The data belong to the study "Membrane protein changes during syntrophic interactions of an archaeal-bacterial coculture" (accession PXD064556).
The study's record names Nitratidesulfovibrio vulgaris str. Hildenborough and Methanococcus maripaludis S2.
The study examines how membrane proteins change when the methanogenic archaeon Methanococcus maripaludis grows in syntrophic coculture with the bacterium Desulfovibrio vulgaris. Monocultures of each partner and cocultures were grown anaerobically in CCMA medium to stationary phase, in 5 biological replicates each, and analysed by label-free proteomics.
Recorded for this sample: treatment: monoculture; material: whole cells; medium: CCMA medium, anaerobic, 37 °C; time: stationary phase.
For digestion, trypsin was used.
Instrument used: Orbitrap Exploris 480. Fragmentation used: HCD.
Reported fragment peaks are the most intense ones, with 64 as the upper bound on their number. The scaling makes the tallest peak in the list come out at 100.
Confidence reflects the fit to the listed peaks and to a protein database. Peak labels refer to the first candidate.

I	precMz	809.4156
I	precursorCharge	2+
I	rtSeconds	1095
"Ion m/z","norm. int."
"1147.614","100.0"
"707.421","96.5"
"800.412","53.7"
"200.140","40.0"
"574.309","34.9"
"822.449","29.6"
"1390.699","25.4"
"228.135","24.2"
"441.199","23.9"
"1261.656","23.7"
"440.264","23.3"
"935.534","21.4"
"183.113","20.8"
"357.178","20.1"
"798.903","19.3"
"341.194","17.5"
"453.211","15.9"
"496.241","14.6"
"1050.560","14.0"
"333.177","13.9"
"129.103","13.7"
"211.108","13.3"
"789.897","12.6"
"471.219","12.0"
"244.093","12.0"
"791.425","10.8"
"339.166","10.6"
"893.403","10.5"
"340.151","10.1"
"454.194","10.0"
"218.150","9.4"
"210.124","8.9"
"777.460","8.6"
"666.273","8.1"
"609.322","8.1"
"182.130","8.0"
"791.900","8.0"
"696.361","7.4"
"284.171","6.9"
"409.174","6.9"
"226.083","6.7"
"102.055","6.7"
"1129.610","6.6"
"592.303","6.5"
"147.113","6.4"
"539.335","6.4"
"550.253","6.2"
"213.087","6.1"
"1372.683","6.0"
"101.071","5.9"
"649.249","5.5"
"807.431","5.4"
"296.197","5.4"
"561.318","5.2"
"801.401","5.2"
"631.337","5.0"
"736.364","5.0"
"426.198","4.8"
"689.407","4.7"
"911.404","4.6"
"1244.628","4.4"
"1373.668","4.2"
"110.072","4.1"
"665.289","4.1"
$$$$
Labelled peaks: [(147.113, "y1+"), (284.171, "y2+"), (341.194, "y3+"), (440.264, "y4+"), (539.335, "y5+"), (707.421, "y7+"), (822.449, "y8+"), (935.534, "y9+"), (1050.560, "y10+"), (1147.614, "y11+"), (574.309, "y11++"), (1261.656, "y12+"), (631.337, "y12++"), (1390.699, "y13+"), (228.135, "b2+"), (357.178, "b3+"), (471.219, "b4+"), (736.364, "b14++"), (129.103, "y1-H2O+"), (1129.610, "y11-H2O+"), (1244.628, "y12-NH3+"), (1372.683, "y13-H2O+"), (1373.668, "y13-NH3+"), (210.124, "b2-H2O+"), (211.108, "b2-NH3+"), (339.166, "b3-H2O+"), (340.151, "b3-NH3+"), (453.211, "b4-H2O+"), (454.194, "b4-NH3+"), (665.289, "b6-H2O+"), (666.273, "b6-NH3+"), (893.403, "b8-H2O+"), (101.071, "a1+"), (200.140, "a2+"), (800.412, "p-H2O++"), (213.087, "internal-PD"), (226.083, "internal-EN-H2O"), (244.093, "internal-EN"), (441.199, "internal-PDLD"), (561.318, "internal-PAVVGH"), (102.055, "Imm-E"), (110.072, "Imm-H")]
Match: QVENPDLDPAVVGHK [very high]
Mods: none | Elemental formula: C70H112N20O24 | Theoretical neutral mass: 1616.8158 Da | Precursor mass error: +0.5 ppm | Matched intensity: 80% | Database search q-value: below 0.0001 | From protein: Small ribosomal subunit protein uS3 (rps3, Q6LXE7) | Protein's organism: Methanococcus maripaludis | Residues whose order the peaks leave open: Q1-V2, P9-A10